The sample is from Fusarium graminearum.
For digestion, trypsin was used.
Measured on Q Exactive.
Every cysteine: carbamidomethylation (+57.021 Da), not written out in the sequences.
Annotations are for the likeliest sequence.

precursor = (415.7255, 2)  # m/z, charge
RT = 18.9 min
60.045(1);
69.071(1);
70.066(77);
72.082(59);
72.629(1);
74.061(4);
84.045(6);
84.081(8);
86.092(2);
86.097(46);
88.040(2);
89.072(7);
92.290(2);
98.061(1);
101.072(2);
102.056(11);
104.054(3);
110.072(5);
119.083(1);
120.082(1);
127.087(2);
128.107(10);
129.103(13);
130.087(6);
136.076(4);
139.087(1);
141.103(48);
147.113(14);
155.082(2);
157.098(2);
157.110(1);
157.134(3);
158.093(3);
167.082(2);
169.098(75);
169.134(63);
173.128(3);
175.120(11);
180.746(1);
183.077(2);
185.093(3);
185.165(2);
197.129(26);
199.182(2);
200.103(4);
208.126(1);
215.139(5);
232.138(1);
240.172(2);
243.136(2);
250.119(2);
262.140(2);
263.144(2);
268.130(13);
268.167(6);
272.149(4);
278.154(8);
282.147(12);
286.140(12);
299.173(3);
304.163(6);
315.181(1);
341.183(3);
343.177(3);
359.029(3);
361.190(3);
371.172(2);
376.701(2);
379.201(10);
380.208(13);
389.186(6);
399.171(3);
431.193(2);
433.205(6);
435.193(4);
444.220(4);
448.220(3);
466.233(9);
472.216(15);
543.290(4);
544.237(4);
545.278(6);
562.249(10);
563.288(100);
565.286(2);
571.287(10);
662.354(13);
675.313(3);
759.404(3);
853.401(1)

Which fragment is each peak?
147.113: y1 +K
278.154: y2 +M
379.201: y3 +T
466.233: y4 +S
563.288: y5 +P
282.147: y5++
662.354: y6 +V
759.404: y7 +P
380.208: y7++
169.098: b2 +AP
268.167: b3 +V
129.103: y1-H2O
130.087: y1-NH3
361.190: y3-H2O
448.220: y4-H2O
545.278: y5-H2O
141.103: a2
240.172: a3
157.098: int PS-CO
167.082: int PS-H2O
169.134: int PV-CO
185.093: int PS
197.129: int PV
268.130: int PST-H2O
286.140: int PST
60.045: immonium S
70.066: immonium P
72.082: immonium V
74.061: immonium T
84.081: immonium K-NH3
104.054: immonium M

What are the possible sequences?
APVPSTMK
Estimated confidence: 0.99
Other candidates: none

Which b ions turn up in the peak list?
b2 and b3.

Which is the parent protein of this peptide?
Probable quinone oxidoreductase (MDCFG202_LOCUS232355, A0A9N8RCP6, Gibberella zeae), residues 41 to 48.